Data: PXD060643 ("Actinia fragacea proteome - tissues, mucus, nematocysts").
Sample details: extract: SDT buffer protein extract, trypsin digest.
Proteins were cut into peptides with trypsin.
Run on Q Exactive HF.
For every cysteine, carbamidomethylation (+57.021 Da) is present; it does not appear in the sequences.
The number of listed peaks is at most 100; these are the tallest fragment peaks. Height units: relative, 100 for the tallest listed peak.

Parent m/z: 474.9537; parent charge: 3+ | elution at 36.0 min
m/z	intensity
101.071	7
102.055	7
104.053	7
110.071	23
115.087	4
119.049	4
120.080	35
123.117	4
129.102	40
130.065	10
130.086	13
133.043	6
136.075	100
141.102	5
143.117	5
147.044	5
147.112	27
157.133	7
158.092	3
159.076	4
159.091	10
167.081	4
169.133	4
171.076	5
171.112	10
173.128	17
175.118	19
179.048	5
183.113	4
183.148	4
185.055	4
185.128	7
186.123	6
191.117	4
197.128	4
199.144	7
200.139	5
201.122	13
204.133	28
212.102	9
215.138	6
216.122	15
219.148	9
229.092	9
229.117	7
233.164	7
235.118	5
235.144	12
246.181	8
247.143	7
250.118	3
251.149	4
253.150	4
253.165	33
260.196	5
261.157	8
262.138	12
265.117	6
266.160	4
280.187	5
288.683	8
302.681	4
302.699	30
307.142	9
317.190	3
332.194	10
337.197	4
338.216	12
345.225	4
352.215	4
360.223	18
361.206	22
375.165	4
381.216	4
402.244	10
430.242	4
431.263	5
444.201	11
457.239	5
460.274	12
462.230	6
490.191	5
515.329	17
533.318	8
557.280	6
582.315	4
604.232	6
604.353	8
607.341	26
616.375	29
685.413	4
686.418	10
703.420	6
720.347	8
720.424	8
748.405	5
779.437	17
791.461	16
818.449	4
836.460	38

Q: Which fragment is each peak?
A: y1 at 147.11; y2 at 262.14; y3 at 361.21; y4 at 460.27; y5 at 607.34; y6 at 720.42; y7 at 791.46; b2 at 266.16; b3 at 337.20; b5 at 533.32; b7 at 703.42; b7++ at 352.22; y1-H2O at 129.10; y1-NH3 at 130.09; b7-H2O at 685.41; int AIF at 332.19; int IFV at 360.22; int VAIF at 431.26; immonium H at 110.07; immonium F at 120.08

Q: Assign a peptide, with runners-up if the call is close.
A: HKAPVVAIFVVDK (0.99)